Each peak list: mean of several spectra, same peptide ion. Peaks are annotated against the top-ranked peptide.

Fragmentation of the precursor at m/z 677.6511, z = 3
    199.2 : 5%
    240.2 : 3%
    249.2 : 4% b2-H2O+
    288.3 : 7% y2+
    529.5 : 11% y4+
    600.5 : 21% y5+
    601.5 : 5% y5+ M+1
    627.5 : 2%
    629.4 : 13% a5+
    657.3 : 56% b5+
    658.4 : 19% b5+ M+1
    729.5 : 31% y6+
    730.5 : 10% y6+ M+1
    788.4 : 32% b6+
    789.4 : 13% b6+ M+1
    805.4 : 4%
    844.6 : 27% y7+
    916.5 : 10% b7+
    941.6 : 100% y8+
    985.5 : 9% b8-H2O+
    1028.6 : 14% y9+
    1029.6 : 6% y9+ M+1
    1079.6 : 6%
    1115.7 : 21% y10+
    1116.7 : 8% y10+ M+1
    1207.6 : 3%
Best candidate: HEWGFMQSSPDEAQLLR
Confidence: very strong, 99%
Modifications: none; Elemental formula: C89H131N25O28S; Matched intensity: 95%; Order not fixed by the main ion series: H1-F5, Q14-L15, L16-R17

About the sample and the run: Species sampled: Zea mays. Peptide fragmentation: HCD. The fragment scans are low resolution (about ±0.5 m/z).